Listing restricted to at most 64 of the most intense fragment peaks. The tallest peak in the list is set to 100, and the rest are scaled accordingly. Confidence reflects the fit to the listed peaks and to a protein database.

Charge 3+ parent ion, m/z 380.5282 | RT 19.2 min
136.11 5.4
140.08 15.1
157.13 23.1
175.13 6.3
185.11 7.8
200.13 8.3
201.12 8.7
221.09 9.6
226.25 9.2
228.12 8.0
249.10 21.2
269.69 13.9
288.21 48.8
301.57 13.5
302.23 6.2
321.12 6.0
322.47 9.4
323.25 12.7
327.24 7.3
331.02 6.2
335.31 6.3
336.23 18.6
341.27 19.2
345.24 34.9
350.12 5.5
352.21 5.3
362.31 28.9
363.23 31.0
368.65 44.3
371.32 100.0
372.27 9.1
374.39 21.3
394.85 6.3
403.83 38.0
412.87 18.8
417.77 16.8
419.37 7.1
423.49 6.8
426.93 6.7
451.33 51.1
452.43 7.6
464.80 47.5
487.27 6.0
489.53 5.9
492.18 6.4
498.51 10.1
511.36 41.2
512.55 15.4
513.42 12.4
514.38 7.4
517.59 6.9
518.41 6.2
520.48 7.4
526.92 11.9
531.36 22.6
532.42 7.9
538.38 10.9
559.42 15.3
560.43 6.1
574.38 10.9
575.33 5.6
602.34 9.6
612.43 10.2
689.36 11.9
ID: SGKVDDSYIR
Confidence in the match: firm
Formula: C48H78N14O18 | Error: +0.8 ppm | Matched intensity: 32% | Cleavages seen: 7 of 9 | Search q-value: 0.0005 | Precursor neutral mass: 1138.563 Da | Stretches of unproven order: K3-D5
Labelled peaks: 175.13 y1; 288.21 y2; 451.33 y3; 226.25 y3^2; 538.38 y4; 269.69 y4^2; 327.24 y5^2; 498.51 y8^2; 526.92 y9^2; 487.27 b5; 602.34 b6; 301.57 b6^2; 689.36 b7; 345.24 b7^2; 426.93 b8^2; 157.13 y1-18; 336.23 b7-18^2; 417.77 b8-18^2; 136.11 Y immonium; 452.43 y3 13C

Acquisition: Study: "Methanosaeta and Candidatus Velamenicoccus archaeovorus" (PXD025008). Recorded for this sample: run type: fraction series; organism: Methanosaeta and Candidatus Velamenicoccus archaeovorus (enrichment culture); material: cells; medium: methanogenic medium with limonene as carbon source; fraction: gel slice 02. Protease for the digest: trypsin. Tandem mass spectra were obtained on LTQ Orbitrap Velos by means of CID fragmentation. Expect fragment mass errors of up to 0.5 m/z.